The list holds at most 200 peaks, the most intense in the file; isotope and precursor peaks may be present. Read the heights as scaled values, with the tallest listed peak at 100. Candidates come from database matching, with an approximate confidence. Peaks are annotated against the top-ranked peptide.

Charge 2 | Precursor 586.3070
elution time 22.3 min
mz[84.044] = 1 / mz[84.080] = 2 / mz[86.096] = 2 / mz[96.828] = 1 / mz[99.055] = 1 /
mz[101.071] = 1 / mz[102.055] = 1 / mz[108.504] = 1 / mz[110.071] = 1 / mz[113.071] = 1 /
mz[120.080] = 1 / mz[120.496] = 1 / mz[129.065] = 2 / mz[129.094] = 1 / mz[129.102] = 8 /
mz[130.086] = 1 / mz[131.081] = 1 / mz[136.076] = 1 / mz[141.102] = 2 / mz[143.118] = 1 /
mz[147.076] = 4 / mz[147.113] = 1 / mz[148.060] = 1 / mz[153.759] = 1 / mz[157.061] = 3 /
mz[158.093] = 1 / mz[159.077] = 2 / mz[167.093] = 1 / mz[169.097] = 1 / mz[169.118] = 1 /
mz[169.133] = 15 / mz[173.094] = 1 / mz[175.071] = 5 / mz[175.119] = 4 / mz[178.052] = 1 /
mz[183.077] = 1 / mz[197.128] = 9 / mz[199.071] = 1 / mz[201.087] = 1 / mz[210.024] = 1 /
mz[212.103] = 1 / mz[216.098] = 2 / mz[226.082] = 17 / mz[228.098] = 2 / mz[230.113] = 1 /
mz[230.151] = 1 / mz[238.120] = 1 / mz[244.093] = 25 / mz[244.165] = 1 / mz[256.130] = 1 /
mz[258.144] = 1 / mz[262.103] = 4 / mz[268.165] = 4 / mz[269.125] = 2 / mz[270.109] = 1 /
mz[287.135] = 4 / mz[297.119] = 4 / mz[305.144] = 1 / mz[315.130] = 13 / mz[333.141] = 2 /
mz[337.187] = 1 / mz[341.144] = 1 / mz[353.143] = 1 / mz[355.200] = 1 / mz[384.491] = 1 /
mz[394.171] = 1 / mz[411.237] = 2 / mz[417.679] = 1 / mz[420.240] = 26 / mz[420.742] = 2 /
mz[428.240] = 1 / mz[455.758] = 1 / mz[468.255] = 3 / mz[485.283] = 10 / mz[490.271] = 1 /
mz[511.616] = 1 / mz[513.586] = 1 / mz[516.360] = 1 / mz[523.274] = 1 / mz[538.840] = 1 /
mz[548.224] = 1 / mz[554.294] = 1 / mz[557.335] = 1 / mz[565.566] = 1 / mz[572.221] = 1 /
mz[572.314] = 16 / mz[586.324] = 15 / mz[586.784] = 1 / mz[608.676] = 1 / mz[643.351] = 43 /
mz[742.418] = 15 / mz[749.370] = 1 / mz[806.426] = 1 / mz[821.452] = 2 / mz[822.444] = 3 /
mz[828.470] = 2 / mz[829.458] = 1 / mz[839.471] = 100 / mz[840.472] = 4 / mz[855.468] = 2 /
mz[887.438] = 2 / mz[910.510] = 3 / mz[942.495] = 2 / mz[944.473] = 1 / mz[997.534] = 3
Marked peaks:
175.119	y1 +R
485.283	y4 +PNV
572.314	y5 +S
643.351	y6 +A
742.418	y7 +V
839.471	y8 +P
420.240	y8++
910.510	y9 +A
455.758	y9++
997.534	y10 +S
175.071	b2 +SS
262.103	b3 +S
333.141	b4 +A
158.093	y1-NH3
468.255	y4-NH3
822.444	y8-NH3
411.237	y8-H2O++
490.271	y10-H2O++
157.061	b2-H2O
244.093	b3-H2O
315.130	b4-H2O
147.076	a2
305.144	a4
131.081	internal-SA-CO
141.102	internal-AP-CO
159.077	internal-SA
169.097	internal-AP
169.133	internal-PV-CO
197.128	internal-PV
212.103	internal-PN
238.120	internal-SAP-H2O
256.130	internal-SAP
258.144	internal-VAS
268.165	internal-APV
420.742	y8++ iso1
840.472	y8 iso1
Proposed peptides:
1. SSSAPVASPNVR (prob. 0.99)
Chemical formula: C48H82N16O18; Calculated mass: 1170.5993 Da; Precursor error: +0.1 ppm; Residues the ladder does not order: P9-V11

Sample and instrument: The specimen is from Mus musculus. The proteins were cleaved with trypsin. Acquisition: HCD on Orbitrap Eclipse.